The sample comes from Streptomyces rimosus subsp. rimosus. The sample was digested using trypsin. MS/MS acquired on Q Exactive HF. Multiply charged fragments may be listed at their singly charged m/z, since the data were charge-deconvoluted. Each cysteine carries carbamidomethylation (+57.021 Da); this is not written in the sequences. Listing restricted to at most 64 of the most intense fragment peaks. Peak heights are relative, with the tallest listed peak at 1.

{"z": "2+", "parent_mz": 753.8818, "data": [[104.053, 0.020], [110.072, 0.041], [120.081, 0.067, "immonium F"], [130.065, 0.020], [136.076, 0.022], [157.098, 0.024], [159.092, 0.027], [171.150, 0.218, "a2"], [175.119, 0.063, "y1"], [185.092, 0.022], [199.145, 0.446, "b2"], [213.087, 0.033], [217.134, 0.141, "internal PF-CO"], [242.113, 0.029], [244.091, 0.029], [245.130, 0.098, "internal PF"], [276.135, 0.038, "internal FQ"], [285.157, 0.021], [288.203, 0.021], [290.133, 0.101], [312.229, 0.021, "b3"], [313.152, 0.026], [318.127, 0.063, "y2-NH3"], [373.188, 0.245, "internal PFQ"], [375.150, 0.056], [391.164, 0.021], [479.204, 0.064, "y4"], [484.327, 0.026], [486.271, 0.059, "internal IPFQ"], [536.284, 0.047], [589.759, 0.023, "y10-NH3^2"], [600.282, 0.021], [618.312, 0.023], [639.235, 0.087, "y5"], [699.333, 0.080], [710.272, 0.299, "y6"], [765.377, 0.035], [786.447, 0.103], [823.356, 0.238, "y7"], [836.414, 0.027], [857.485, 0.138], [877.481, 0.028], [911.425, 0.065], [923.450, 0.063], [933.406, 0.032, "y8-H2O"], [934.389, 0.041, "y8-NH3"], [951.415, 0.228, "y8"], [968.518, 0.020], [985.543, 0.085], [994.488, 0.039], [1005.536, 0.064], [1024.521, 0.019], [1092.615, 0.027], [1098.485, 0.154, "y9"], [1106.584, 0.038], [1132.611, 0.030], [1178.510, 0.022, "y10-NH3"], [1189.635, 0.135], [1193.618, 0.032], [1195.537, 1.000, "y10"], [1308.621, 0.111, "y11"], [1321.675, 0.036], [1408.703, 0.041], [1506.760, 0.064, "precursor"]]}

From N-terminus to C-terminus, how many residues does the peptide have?
The peptide is 13 residues long.

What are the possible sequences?
VVIPFQIACGSCR (99%)

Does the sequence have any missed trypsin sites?
Count: 0.